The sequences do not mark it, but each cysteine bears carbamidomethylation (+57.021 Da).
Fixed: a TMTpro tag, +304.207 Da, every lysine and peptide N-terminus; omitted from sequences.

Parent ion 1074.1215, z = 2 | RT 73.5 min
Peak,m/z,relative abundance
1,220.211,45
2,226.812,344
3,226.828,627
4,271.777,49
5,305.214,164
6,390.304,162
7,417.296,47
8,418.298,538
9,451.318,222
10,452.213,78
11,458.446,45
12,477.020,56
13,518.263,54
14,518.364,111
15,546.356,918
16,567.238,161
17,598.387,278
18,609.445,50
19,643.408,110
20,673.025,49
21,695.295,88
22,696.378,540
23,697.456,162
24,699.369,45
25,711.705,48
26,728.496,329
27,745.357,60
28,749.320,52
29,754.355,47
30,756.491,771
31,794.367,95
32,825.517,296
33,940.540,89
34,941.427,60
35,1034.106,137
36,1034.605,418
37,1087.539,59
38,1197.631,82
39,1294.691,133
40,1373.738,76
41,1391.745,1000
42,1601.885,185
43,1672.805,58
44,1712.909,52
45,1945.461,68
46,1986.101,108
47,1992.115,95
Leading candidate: IQPLPPQEDGAVFK (prob. 99%)
Mods: only the fixed ones
Chemical formula: C87[13C]14H161N19[15N]4O27
Precursor error: +0.1 ppm
Bond coverage: 11 of 13
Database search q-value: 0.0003
Protein: Elongation factor G 2 (fusA2, Q6MP77)
Location: 513-526
Measured neutral mass: 2146.228 Da
Stretches of unproven order: Q7-E8, G10-A11
What each peak is: 1391.745 y10 | 546.356 b2 | 756.491 b4 | 696.378 y10++ | 418.298 b1 | 728.496 a4 | 825.517 y5 | 598.387 y2 | 451.318 y1 | 1601.885 y12 | 305.214 cleaved tag | 390.304 a1 | 697.456 y3 | 567.238 int(PPQED) | 1294.691 y9 | 518.364 a2 | 643.408 b3 | 940.540 y6 | 1197.631 y8 | 452.213 int(PPQE) | 1373.738 y10-H2O | 1712.909 y13-NH3

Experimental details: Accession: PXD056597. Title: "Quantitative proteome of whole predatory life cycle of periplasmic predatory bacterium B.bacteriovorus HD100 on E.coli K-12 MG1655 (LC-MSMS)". Sample species: Bdellovibrio bacteriovorus HD100. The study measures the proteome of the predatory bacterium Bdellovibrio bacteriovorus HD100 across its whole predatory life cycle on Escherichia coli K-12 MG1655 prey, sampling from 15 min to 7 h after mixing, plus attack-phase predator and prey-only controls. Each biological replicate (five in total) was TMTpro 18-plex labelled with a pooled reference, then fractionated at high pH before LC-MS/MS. Digestion protease: trypsin. Mass spectrometer used: Orbitrap Fusion Lumos.